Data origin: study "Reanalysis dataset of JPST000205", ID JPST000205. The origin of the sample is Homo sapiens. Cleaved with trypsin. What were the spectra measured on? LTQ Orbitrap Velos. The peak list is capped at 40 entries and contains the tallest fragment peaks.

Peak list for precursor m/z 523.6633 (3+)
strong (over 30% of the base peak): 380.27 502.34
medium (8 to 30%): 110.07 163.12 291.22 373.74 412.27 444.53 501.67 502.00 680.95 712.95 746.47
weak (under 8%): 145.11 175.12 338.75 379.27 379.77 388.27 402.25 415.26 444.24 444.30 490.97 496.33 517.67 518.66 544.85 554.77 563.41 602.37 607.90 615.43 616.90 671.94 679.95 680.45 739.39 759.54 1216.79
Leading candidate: (+144.10)-K(+144.10)TLDM(+15.99)IK(+144.10)K(+144.10)
Match confidence: 90%
Other candidates: n/a
Elemental formula: C59[13C]12H129N15[15N]4O17S | Calculated monoisotopic mass: 1567.9819 Da | Precursor error: -8.8 ppm | Matched intensity: 58% | Bonds covered: 4 of 7 | Residues the ladder does not order: K1-D4
Peak assignments: 502.34 is p-CH4SO(3+), 380.27 is y4-CH4SO(2+), 746.47 is b4, 291.22 is y1, 412.27 is y4(2+), 373.74 is b4(2+), 563.41 is y2, 145.11 is intact tag, 759.54 is y4-CH4SO, 517.67 is p-H2O(3+), 338.75 is y3(2+)